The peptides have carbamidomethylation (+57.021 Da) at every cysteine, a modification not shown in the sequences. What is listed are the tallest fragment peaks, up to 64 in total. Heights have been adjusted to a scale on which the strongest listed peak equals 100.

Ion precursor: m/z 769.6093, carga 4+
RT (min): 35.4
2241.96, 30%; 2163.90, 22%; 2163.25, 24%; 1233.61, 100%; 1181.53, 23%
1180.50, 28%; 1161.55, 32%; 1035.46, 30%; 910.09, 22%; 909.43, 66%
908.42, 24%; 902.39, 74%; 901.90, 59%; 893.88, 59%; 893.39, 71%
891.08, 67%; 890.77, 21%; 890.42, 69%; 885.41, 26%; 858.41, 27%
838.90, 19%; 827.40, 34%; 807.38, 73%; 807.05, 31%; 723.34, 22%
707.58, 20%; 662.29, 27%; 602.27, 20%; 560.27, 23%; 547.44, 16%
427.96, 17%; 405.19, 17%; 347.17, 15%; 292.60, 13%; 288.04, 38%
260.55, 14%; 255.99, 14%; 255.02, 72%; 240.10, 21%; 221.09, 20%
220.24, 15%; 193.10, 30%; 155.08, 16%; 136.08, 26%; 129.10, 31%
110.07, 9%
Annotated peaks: 110.07 (imm(H)), 129.10 (y1-H2O), 136.08 (imm(Y)), 193.10 (a2), 221.09 (b2), 405.19 (y9-H2O++), 662.29 (y14-NH3++), 827.40 (y9), 890.42 (y29+++), 891.08 (b29+++), 893.39 (y19-NH3++), 901.90 (y19++), 908.42 (b10), 909.43 (y30+++), 1035.46 (y22++)
Call: GYQGPPGPPGPPGIPGNHGNNGNNGATGHEGAK with an M+1 precursor, 55%; GYQGPPGPPGPPGIPGNHGNNGNN[+0.9840]GATGHEGAK, 15%; GYQGPPGPPGPPGIPGNHGNN[+0.9840]GNNGATGHEGAK, 10%
Precursor neutral mass: 3074.408 Da (M+1 peak)

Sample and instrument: The sample under study is from Homo sapiens. The protein sample was treated with trypsin for digestion. MS2 fragmentation method: HCD.